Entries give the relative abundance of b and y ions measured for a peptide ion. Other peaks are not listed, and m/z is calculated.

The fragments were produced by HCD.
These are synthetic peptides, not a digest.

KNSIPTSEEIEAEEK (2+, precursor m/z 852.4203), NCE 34
147.113	12	y1
243.145	21	b2
276.155	14	y2
330.177	11	b3
405.198	6	y3
443.261	17	b4
476.235	24	y4
605.278	22	y5
631.293	4	y11++
718.362	12	y6
847.404	7	y7
976.447	5	y8
1063.479	9	y9
1099.563	3	b10
1164.527	7	y10
1228.606	3	b11
1261.579	100	y11
1299.643	1	b12
1374.663	3	y12
1428.685	2	b13
1461.696	5	y13
1575.738	4	y14

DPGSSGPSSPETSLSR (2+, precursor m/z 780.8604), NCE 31
175.119	6	y1
213.087	24	b2
262.151	10	y2
270.108	31	b3
357.140	33	b4
375.235	5	y3
444.173	18	b5
462.267	11	y4
501.194	33	b6
530.767	18	y10++
559.278	8	y11++
563.315	17	y5
598.247	2	b7
602.794	2	y12++
646.310	2	y13++
674.821	1	y14++
685.279	5	b8
692.357	4	y6
723.347	32	y15++
772.311	16	b9
789.410	100	y7
876.442	33	y8
963.474	15	y9
1060.527	94	y10
1117.548	91	y11
1204.580	71	y12
1291.612	17	y13
1348.634	17	y14

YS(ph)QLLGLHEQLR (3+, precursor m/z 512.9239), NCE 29
175.119	17	y1
288.203	6	y2
331.069	6	b2
341.685	41	y5++
398.227	8	y6++
416.262	22	y3
426.738	72	y7++
459.128	3	b3
483.280	100	y8++
539.822	59	y9++
545.304	55	y4
603.851	9	y10++
682.363	67	y5
687.350	6	y11++
795.447	16	y6
852.469	87	y7
965.553	40	y8
1078.637	6	y9

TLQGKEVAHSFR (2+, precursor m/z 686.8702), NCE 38
175.119	18	y1
215.139	12	b2
322.187	4	y2
343.198	100	b3
409.219	16	y3
546.278	18	y4
579.804	4	y10++
617.315	28	y5
636.346	6	y11++
716.384	30	y6
845.426	33	y7
973.521	10	y8
1030.543	48	y9
1158.601	21	y10

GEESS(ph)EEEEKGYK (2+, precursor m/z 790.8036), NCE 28
147.113	30	y1
187.071	100	b2
310.176	12	y2
316.114	46	b3
367.198	70	y3
403.146	14	b4
495.293	41	y4
589.734	5	y9++
624.335	29	y5
633.250	22	y10++
697.772	24	y11++
753.378	42	y6
882.420	45	y7
957.272	7	b8
1011.463	37	y8
1086.315	9	b9
1178.461	21	y9
1214.410	9	b10
1265.493	19	y10
1271.431	7	b11
1434.494	16	b12

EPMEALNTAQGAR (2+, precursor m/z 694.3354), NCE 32
175.119	10	y1
227.103	5	b2
246.156	3	y2
303.178	18	y3
358.143	8	b3
431.236	15	y4
487.186	3	b4
502.273	24	y5
558.223	3	b5
603.321	35	y6
629.814	6	y12++
717.364	100	y7
830.448	82	y8
901.485	73	y9
1030.528	33	y10
1161.568	22	y11

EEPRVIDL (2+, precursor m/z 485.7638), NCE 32
132.102	37	y1
247.129	34	y2
259.092	8	b2
420.217	5	b7++
512.246	6	b4
611.315	11	b5
712.435	100	y6
724.399	10	b6
839.426	19	b7

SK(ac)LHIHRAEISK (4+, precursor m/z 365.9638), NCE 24
147.113	7	y1
234.145	5	y2
254.648	3	b4++
258.145	11	b2
280.828	3	y7+++
318.522	9	y8+++
347.229	2	y3
352.208	4	y6++
364.209	34	y9+++
371.229	3	b3
401.903	100	y10+++
409.903	3	b10+++
420.738	33	y7++
438.914	3	b11+++
458.605	56	y11+++
477.280	42	y8++
508.288	10	b4
545.809	19	y9++
557.809	12	b9++
602.352	4	y10++
614.352	11	b10++
840.469	2	y7

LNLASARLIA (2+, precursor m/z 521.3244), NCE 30
203.139	3	y2
228.134	100	b2
341.218	23	b3
363.716	6	b7++
412.255	4	b4
420.259	6	b8++
499.287	4	b5
543.361	13	y5
630.393	80	y6
701.430	86	y7
726.426	4	b7
814.515	66	y8
839.510	14	b8
928.557	18	y9